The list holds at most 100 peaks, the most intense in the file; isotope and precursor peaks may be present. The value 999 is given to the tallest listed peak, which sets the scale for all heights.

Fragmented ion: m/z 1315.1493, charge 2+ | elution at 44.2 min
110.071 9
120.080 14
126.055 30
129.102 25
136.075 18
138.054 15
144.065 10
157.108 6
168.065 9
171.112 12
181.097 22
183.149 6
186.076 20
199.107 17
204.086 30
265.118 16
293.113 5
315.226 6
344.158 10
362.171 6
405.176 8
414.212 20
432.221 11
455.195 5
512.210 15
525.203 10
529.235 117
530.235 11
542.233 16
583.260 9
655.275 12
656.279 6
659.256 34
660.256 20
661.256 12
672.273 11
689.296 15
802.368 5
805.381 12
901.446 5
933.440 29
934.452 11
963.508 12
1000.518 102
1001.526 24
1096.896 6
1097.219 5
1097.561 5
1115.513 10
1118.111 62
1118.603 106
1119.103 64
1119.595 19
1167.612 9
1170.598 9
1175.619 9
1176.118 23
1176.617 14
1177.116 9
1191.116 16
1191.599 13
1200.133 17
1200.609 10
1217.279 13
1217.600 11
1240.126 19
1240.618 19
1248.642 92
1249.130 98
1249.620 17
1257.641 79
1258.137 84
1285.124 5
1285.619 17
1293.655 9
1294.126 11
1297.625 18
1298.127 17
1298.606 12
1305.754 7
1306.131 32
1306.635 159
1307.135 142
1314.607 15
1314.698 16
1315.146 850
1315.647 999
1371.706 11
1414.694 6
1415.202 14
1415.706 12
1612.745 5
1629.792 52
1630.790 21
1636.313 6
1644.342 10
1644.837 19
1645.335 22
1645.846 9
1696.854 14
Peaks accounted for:
405.176  y(3) +RDD
542.233  y(4) +H
689.296  y(5) +F
802.368  y(6) +I
901.446  y(7) +V
1000.518  y(8) +V
1696.854  y(15)
414.212  b(3) +RQE
529.235  b(4) +D
805.381  b(6) +IY
933.440  b(7) +Q
1629.792  b(14)
1191.116  b(20)(2+)
1248.642  b(21)(2+) +D
525.203  y(4)-NH3
672.273  y(5)-NH3
512.210  b(4)-NH3
1612.745  b(14)-NH3
1240.126  b(21)-NH3(2+)
1306.131  prec-H2O(2+)
1306.635  prec-NH3(2+)
1315.146  prec(2+)
171.112  int(AV)
110.071  imm H
120.080  imm F
136.075  imm Y
530.235  b(4)+i
934.452  b(7)+i
1001.526  y(8)+i
1240.618  b(21)-NH3(2+)+i
1307.135  prec-NH3(2+)+i
1315.647  prec(2+)+i
1630.790  b(14)+i
Rank 1: RQEDIYQPNSAVLDVVIFHRDD, 99%
Modifications: none
Elemental formula: C115H177N33O38
Error: -3.5 ppm
Share of listed intensity explained: 69%
Bonds covered: 12 of 21
Protein: Allergen Cr-PI (LOC103514781, A0A1S4EI64)

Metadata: The sample was sourced from Diaphorina citri. A protease was not used on the sample before the peptides were measured. Acquisition instrument: Orbitrap Fusion Lumos.